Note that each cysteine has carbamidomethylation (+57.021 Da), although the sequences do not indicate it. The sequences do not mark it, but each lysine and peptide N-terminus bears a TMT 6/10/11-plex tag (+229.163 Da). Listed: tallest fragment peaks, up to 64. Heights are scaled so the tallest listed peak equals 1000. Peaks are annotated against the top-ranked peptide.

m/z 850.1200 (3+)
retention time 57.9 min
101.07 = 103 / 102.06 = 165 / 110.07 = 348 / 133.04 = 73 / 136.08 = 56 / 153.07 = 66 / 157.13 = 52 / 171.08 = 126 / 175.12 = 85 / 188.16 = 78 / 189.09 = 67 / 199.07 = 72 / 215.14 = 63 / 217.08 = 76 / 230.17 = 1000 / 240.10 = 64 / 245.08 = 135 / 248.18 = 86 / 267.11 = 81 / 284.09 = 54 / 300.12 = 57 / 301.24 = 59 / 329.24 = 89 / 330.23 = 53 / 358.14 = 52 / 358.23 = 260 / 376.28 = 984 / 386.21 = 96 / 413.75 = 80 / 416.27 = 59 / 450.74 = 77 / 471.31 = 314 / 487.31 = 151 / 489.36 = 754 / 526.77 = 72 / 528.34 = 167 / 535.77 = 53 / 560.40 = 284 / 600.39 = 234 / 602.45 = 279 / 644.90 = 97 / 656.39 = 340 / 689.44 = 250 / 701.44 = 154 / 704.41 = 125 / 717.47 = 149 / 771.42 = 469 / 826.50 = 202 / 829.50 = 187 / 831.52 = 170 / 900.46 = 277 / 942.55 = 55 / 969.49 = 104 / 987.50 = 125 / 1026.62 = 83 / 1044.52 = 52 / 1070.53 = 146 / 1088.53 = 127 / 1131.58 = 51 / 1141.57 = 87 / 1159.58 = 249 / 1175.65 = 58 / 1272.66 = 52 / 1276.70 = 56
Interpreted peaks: 101.07 -> imm. Q, 102.06 -> imm. E, 171.08 -> int. ST-H2O, 189.09 -> int. ST, 199.07 -> int. ES-H2O, 215.14 -> int. IT, 217.08 -> int. ES, 230.17 -> cleaved tag, 245.08 -> int. DE, 330.23 -> a(1), 358.14 -> int. QND, 358.23 -> b(1), 376.28 -> y(1), 471.31 -> b(2), 489.36 -> y(2), 528.34 -> b(3), 602.45 -> y(3), 656.39 -> b(4), 717.47 -> y(4), 771.42 -> b(5), 831.52 -> y(5), 900.46 -> b(6), 942.55 -> y(6)-NH3, 969.49 -> b(7)-H2O, 987.50 -> b(7), 1070.53 -> b(8)-H2O, 1131.58 -> a(9), 1141.57 -> b(9)-H2O, 1159.58 -> b(9), 1175.65 -> y(8), 1272.66 -> b(10), 1276.70 -> y(9)
Sequence: QLGQDESTAITSEQNDILK
Confidence: 0.90
Modified residues: only the fixed ones
Molecular formula: C102[13C]8H184N26[15N]2O40
Precursor error: -2.0 ppm
Matched intensity: 66%
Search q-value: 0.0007
From protein: Protein PRRC2C (Prrc2c, Q3TLH4)
Location: 198-216
Taxon: Mus musculus

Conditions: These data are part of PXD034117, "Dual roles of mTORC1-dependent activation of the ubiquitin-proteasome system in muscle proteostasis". The sample originates from Mus musculus. Gastrocnemius or tibialis anterior lysed in SDC, trypsin digested, TMT 10-plex labeled, high-pH fractionated into 12 fractions; nanoLC (EASY-nLC 1000, C18, 90 min gradient) on Q Exactive HF, HCD. Recorded for this sample: material: skeletal muscle. The protease used was trypsin. Acquired on Q Exactive HF.